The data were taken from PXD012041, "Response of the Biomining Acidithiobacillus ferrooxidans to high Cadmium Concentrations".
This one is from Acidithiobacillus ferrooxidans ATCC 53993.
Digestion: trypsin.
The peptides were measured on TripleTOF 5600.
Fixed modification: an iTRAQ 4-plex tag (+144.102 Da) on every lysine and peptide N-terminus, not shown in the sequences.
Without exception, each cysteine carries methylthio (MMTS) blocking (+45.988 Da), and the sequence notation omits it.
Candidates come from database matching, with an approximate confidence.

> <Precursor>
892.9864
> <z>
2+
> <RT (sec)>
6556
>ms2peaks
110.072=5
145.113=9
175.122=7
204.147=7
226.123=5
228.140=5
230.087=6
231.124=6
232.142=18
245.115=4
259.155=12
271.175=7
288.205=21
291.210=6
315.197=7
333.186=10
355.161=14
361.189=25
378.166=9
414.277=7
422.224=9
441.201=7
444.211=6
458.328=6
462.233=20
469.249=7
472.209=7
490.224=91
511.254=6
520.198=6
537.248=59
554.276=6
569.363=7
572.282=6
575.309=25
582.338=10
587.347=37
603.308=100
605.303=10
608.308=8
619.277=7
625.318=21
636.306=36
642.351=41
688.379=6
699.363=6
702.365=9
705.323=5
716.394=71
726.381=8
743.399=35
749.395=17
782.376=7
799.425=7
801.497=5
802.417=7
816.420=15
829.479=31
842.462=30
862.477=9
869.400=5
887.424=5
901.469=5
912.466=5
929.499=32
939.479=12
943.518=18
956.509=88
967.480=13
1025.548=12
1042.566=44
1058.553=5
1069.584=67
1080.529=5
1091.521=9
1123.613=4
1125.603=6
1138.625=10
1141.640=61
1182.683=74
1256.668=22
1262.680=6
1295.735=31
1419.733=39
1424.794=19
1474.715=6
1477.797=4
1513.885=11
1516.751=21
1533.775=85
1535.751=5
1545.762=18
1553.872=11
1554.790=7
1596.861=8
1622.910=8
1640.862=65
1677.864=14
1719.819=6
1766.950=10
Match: SEELLINVTPQEIR, very strong, 99%
Elemental formula: C75[13C]3H133N20[15N]O26
Calculated monoisotopic mass: 1783.9802 Da
Precursor error: -12.3 ppm
Intensity explained: 46%
Labelled peaks:
175.122,y1
288.205,y2
642.351,y5
743.399,y6
842.462,y7
956.509,y8
1069.584,y9
1182.683,y10
1424.794,y12
1553.872,y13
232.142,b1
361.189,b2
490.224,b3
603.308,b4
716.394,b5
829.479,b6
943.518,b7
271.175,y2-NH3
726.381,y6-NH3
939.479,y8-NH3
472.209,b3-H2O
1025.548,b8-NH3
204.147,a1
333.186,a2
462.233,a3
575.309,a4
355.161,PQE internal